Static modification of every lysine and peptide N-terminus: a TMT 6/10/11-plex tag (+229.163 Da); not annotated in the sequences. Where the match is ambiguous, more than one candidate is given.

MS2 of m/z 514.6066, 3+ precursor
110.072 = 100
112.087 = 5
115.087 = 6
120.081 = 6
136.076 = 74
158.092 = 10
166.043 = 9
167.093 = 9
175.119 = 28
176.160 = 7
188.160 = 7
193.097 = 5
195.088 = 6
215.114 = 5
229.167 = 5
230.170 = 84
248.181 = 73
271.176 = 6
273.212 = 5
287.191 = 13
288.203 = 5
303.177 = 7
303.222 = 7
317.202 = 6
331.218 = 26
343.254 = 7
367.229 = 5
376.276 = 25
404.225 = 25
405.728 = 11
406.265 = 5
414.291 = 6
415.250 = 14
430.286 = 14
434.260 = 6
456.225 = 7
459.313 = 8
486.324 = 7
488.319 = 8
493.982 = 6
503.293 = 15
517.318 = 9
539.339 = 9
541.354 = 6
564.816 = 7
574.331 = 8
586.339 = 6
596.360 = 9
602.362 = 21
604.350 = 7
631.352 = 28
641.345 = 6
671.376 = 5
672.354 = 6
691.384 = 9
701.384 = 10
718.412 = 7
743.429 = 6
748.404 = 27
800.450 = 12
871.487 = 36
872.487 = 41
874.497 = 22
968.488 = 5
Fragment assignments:
175.119  y1 +R
303.177  y3 +AG
404.225  y4 +T
503.293  y5 +V
574.331  y6 +A
631.352  y7 +G
317.202  b1 +S
430.286  b2 +L
517.318  b3 +S
604.350  b4 +S
691.384  b5 +S
748.404  b6 +G
968.488  b8 +YG
158.092  y1-NH3
215.114  y2-NH3
586.339  b4-H2O
112.087  imm R-NH3
136.076  imm Y
230.170  intact tag
Suggested sequence: SLSSSGYGAVTAGR
P(correct): 0.99
Mods: only the fixed ones
Precursor mass error: -4.4 ppm
Bonds covered: 12 of 13
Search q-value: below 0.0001
Organism: Equus caballus
Precursor neutral mass: 1540.798 Da
Order taken from the database: A12-G13

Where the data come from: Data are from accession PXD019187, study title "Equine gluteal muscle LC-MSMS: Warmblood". The sample originates from Equus caballus. Snap-frozen gluteal muscle in RIPA buffer; FASP trypsin digest; C18 desalting; TMT10 labelling, pooled; OFFGEL fractionation into 12 fractions; EASY-nLC 1200 C18 nano-LC; Q Exactive HF-X, top 20 HCD. The protease here was trypsin.